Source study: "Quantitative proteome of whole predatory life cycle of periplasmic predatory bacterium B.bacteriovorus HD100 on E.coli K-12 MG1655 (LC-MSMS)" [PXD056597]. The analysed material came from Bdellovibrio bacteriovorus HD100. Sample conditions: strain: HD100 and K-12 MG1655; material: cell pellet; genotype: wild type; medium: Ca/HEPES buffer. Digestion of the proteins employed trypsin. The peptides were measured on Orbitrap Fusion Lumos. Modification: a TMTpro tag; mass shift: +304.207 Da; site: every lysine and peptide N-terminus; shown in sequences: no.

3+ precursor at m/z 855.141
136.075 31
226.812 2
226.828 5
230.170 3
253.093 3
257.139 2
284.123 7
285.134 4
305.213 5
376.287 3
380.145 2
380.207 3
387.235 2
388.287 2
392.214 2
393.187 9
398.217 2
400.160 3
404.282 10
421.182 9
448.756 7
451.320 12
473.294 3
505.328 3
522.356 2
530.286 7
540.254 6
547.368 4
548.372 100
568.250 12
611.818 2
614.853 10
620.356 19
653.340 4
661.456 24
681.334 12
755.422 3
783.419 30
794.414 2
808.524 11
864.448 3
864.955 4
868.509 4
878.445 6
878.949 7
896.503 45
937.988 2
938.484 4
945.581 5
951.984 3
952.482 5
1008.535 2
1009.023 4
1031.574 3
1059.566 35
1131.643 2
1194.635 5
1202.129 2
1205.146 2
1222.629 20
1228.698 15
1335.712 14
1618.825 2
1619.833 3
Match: VTDYLYYLPADHFLPK (fairly confident) or VTDYLYYLPADHFIPK (doubtful)
The sequence fits with Ile and with Leu.
Modifications: only the fixed ones
Elemental formula: C112[13C]14H185N21[15N]4O31
Theoretical neutral mass: 2562.4019 Da
Intensity explained: 85%
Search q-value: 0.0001
From protein: Lipoprotein (Bd3070, Q6MIS8)
Residues: 68-83
Protein's organism: Bdellovibrio bacteriovorus
Peak assignments, assuming the first: y1 (451.32), y2 (548.37), y3 (661.46), y4 (808.52), y5 (945.58), y5++ (473.29), y7 (1131.64), y8 (1228.70), y8++ (614.85), b1 (404.28), b2 (505.33), b3 (620.36), b4 (783.42), b5 (896.50), b6 (1059.57), b7 (1222.63), b8 (1335.71), b11 (1618.83), b12++ (878.45), b13++ (951.98), a1 (376.29), a4 (755.42), a5 (868.51), a6 (1031.57), a7 (1194.64), int. DH (253.09), int. HF-CO (257.14), int. PAD (284.12), int. HF (285.13), int. TDY (380.15), int. HFL (398.22), int. DHF (400.16), int. PADH (421.18), int. PADHF (568.25), int. PADHFL (681.33), imm. Y (136.08), cleaved tag (305.21), b12++ isotope (878.95), b13++ isotope (952.48), b11 isotope (1619.83)